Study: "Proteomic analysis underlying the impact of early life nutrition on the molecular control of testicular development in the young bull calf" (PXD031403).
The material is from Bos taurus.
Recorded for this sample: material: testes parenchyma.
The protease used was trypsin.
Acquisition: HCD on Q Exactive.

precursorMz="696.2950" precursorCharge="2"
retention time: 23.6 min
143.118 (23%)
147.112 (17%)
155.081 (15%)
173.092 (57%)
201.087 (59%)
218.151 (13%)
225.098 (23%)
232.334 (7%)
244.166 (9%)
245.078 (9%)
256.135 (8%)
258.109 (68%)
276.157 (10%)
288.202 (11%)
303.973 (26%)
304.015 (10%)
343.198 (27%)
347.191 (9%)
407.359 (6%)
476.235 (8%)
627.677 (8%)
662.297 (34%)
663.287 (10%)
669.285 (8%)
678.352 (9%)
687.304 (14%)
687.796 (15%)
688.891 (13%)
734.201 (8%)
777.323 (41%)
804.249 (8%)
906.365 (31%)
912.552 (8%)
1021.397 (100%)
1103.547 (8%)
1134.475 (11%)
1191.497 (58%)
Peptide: AEGLDEDGEEEAK
Probability: 99%
Modified residues: none; Theoretical neutral mass: 1390.5736 Da; Mass error: +1.3 ppm; Intensity explained: 64%; Bonds covered: 10 of 12; Protein: LDL receptor related protein associated protein 1 (LRPAP1, A0A3Q1MD85); Position in protein: 102-114; Taxon: Bos taurus; Residues the ladder does not order: A1-E2, G8-E9
Peak annotations: 147.11 -> y1, 173.09 -> a2, 201.09 -> b2, 218.15 -> y2, 245.08 -> DE internal, 258.11 -> b3, 347.19 -> y3, 476.24 -> y4, 662.30 -> y6, 777.32 -> y7, 906.37 -> y8, 1021.40 -> y9, 1134.48 -> y10, 1191.50 -> y11